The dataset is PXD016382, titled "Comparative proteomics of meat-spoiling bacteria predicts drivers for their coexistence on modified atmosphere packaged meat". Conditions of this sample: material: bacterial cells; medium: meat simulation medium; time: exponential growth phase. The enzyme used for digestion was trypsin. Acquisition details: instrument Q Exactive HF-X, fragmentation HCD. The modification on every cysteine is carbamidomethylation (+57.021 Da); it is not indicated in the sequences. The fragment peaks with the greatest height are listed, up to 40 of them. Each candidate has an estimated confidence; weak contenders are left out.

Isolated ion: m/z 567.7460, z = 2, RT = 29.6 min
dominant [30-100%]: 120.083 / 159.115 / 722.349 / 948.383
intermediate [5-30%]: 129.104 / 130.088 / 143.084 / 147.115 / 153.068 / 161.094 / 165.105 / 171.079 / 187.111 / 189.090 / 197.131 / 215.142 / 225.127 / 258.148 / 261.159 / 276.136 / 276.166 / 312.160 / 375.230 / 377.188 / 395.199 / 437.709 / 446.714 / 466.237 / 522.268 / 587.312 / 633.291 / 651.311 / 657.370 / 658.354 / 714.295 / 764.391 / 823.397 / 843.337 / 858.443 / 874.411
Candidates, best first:
1. SVGEENHFES (0.60)
Neutral mass: 1133.477 Da
Interpreted peaks: a2 = 159.115 | y8 = 948.383 | imm. F = 120.083 | b2 = 187.111